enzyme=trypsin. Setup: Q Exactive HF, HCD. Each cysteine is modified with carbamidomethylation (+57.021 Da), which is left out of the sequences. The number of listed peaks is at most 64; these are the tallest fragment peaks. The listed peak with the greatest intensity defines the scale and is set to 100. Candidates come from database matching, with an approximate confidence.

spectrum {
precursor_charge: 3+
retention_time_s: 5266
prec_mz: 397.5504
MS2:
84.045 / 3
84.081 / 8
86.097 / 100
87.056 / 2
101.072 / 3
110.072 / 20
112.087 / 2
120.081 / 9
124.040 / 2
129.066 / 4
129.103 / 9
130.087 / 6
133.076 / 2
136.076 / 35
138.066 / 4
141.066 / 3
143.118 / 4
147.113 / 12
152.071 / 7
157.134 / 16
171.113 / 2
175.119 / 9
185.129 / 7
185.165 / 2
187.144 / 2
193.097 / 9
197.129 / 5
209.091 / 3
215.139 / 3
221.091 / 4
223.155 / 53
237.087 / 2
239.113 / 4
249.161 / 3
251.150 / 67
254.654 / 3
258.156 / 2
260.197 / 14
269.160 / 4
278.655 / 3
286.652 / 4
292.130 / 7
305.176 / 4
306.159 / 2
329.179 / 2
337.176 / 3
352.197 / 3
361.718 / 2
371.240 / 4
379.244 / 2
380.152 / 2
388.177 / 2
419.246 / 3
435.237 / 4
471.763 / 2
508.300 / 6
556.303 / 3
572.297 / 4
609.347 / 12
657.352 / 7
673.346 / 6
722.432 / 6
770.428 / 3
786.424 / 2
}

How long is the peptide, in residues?
Its length is 10 residues.

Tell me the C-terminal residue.
R (arginine).

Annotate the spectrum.
y1 at 175.119; y3 at 435.237; y4 at 572.297; y4++ at 286.652; y5 at 673.346; y5++ at 337.176; y6 at 786.424; b2 at 185.129; y2-CH4SO at 258.156; y3-CH4SO at 371.240; y4-CH4SO at 508.300; y4-CH4SO++ at 254.654; y5-CH4SO at 609.347; y5-CH4SO++ at 305.176; y6-CH4SO at 722.432; a2 at 157.134; int. AGY at 292.130; int. ITH at 352.197; immonium L/I at 86.097; immonium H at 110.072; immonium R-NH3 at 112.087; immonium Y at 136.076

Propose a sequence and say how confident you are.
IAGYITHLM(ox)R (confidence 99%)

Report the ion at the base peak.
m/z 86.097 represents immonium L/I, namely the immonium ion of leucine or isoleucine.

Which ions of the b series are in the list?
b2.

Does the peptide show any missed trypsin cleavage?
None.